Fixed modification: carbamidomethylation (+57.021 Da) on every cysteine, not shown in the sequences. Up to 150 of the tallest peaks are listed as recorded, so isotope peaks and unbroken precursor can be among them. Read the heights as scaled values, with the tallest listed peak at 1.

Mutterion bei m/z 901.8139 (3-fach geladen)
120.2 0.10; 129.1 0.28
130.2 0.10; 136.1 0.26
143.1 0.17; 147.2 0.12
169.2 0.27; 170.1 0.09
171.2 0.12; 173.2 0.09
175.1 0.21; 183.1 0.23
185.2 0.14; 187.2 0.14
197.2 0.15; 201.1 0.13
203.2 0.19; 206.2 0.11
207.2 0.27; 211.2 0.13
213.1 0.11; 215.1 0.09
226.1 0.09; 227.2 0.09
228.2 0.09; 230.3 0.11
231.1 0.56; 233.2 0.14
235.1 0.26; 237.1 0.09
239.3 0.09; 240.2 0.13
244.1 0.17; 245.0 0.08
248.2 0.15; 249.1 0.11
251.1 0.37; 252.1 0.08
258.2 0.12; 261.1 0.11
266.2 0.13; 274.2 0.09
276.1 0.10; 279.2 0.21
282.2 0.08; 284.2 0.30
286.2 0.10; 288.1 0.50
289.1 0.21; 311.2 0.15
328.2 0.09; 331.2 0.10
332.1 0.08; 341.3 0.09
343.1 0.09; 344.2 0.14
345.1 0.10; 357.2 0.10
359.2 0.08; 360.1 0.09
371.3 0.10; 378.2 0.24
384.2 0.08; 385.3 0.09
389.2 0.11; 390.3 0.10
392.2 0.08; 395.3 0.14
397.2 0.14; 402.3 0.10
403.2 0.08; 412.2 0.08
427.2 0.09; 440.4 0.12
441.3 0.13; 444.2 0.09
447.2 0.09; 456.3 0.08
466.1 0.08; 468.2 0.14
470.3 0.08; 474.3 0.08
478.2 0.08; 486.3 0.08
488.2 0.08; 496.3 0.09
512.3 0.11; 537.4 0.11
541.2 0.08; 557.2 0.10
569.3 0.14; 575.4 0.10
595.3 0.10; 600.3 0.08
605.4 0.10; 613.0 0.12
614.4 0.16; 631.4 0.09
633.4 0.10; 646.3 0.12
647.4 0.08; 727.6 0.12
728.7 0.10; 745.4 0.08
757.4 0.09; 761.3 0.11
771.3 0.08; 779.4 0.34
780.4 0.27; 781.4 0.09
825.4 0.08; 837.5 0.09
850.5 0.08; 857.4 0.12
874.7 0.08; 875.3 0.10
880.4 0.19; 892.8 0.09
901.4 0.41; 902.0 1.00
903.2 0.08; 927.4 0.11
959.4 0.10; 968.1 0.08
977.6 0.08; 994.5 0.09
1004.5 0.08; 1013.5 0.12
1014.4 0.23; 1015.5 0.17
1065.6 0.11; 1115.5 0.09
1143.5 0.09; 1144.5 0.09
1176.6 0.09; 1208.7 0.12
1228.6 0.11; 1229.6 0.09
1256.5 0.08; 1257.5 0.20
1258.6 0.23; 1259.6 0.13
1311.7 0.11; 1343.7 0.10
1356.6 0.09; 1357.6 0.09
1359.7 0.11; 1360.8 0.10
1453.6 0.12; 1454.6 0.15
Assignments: 136.1 = imm. Y | 143.1 = a2 | 171.2 = b2 | 175.1 = y1 | 251.1 = y4 2+ or b5 2+ | 266.2 = b3-H2O | 284.2 = b3 | 288.1 = y2 | 402.3 = y3 | 557.2 = b6 | 614.4 = y5 | 880.4 = y7 | 968.1 = y16 2+ | 1065.6 = y9 | 1208.7 = b22 2+ | 1228.6 = y10 | 1229.6 = y10 13C | 1343.7 = y11
Leading candidate: GILTN[Deamidated]GLVSVYELDYGKHELVNIR (95%)
PTMs: deamidation on N5
Elemental formula: C122H195N31O38
Monoisotopic mass: 2702.4279 Da
Mass error: -3.0 ppm
Share of listed intensity explained: 16%
Protein match: Tudor domain-containing protein 7 (TDRD7, Q8NHU6)
Protein's organism: Homo sapiens
Measured neutral mass: 2702.420 Da
Order not shown by the fragments: G1-I2, T4-G6, L7-V8, S9-L13, G16-K17, H18-E19, L20-V21

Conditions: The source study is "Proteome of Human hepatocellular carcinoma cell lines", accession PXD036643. The sample under study is from Homo sapiens. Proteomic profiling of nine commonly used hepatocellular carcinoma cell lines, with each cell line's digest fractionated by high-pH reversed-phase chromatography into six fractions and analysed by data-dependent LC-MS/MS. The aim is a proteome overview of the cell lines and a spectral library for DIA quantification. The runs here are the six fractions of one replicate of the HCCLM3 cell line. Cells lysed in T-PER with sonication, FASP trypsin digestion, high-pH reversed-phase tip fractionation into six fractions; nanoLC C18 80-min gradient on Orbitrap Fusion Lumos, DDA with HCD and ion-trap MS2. The digest was prepared with trypsin. Precursor fragmentation: HCD. Fragment masses are of low resolution, good to about 0.5 m/z.